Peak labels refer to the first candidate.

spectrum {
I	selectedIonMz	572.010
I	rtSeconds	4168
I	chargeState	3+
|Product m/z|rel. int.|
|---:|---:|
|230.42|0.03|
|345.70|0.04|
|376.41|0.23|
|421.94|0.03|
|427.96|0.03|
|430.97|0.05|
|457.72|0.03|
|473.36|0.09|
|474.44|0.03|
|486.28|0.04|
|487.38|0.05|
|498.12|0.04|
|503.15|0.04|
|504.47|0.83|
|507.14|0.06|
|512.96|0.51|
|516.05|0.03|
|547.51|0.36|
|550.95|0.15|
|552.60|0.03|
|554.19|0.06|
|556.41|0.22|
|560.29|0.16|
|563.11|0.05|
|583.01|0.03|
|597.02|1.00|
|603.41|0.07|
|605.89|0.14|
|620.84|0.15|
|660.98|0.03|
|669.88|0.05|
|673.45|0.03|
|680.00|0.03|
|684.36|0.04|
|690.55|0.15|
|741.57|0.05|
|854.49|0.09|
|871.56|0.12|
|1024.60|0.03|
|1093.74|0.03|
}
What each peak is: 376.41 is y1; 421.94 is y5-H2O++; 427.96 is b6++; 430.97 is y5++; 504.47 is y2; 512.96 is b7++; 516.05 is y7++; 547.51 is b8-H2O++; 556.41 is b8++; 597.02 is b9-H2O++; 603.41 is y3; 605.89 is b9++; 660.98 is b10-H2O++; 673.45 is y4-NH3; 684.36 is b4; 690.55 is y4; 741.57 is b5; 854.49 is b6; 1024.60 is b7; 1093.74 is b8-H2O
First choice: (tmt)-DPELGLK(ac)SVQK(tmt) - very high
Modifications: a TMT 6/10/11-plex tag on the N-terminus, acetylation on K7 and a TMT 6/10/11-plex tag on K11
Calculated mass: 1713.0078 Da
Matched intensity: 76%
Taxon: Homo sapiens
Order not shown by the fragments: D1-L4

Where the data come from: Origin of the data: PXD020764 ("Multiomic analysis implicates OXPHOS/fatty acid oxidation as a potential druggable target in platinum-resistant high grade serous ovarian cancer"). Organism of origin: Homo sapiens. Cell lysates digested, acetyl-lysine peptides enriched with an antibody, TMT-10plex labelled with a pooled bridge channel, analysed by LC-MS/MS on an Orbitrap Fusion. Sample details: material: cells; health: high grade serous ovarian cancer; extract: acetyl-lysine peptide enrichment (acetylome); multiplexed conditions: cell line pairs (platinum-sensitive and resistant), carboplatin 8 h, 24 h or vehicle, plus bridge channel. The proteins underwent trypsin digestion. Spectra were acquired by CID fragmentation; the instrument was Orbitrap Fusion. MS2 resolution: low (0.5 m/z tolerance).